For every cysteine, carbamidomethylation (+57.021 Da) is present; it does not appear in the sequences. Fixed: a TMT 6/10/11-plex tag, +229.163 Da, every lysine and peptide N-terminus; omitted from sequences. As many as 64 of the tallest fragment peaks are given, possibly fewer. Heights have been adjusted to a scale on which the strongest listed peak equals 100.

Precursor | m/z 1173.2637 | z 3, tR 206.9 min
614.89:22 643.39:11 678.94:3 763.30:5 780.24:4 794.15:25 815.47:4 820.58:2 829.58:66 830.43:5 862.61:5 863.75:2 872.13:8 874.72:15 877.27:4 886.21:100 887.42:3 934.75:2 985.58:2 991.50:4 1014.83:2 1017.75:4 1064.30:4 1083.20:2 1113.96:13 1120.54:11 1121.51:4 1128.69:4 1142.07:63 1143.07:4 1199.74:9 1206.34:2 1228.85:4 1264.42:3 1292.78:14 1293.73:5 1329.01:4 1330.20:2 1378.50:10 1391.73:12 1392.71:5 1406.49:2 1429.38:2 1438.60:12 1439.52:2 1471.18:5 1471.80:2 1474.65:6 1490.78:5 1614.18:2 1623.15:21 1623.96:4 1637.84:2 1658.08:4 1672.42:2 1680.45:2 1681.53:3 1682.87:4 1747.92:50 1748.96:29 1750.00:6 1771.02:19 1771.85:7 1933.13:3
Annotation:
y6 763.30
y7 +V 862.61
y8 +E 991.50
y9 +E 1120.54
y11 +GD 1292.78
y12 +V 1391.73
y13 +V 1490.78
y15 +PC 1747.92
y15 2+ 874.72
y23 2+ 1438.60
b4 643.39
b7 +LKD 1228.85
b7 2+ 614.89
b8 2+ +Q 678.94
b10 2+ +TE 794.15
b11 +A 1658.08
b11 2+ 829.58
b12 +I 1771.02
b12 2+ 886.21
b13 2+ +P 934.75
b14 2+ +C 1014.83
b15 2+ +V 1064.30
b16 2+ +V 1113.96
b17 2+ +G 1142.07
b18 2+ +D 1199.74
b19 2+ +E 1264.42
b21 2+ +EV 1378.50
b25 2+ 1623.15
b26 2+ +V 1672.42
y7 isotope 863.75
y9 isotope 1121.51
y11 isotope 1293.73
y12 isotope 1392.71
y15 isotope 1748.96
b12 isotope 1771.85
Possible sequences:
* ALNDLKDQTEAIPCVVGDEEVWTSDVR: near certain, 99%
Modifications: only the fixed ones | Chemical formula: C146[13C]8H247N37[15N]2O52S | Matched intensity: 85% | Cleavages seen: 17 of 26 | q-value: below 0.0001 | Precursor neutral mass: 3516.769 Da

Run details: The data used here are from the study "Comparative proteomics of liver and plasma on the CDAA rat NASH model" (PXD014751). The sample was taken from Rattus norvegicus. Conditions of this sample: strain: Han Wistar (RjHan:WI); time: 12 weeks on diet; diet: CDAA and CSAA animals mixed in one TMT plex. Enzyme: trypsin. Spectra were recorded on Orbitrap Fusion Lumos using CID fragmentation. The fragment scans are low resolution (about ±0.5 m/z).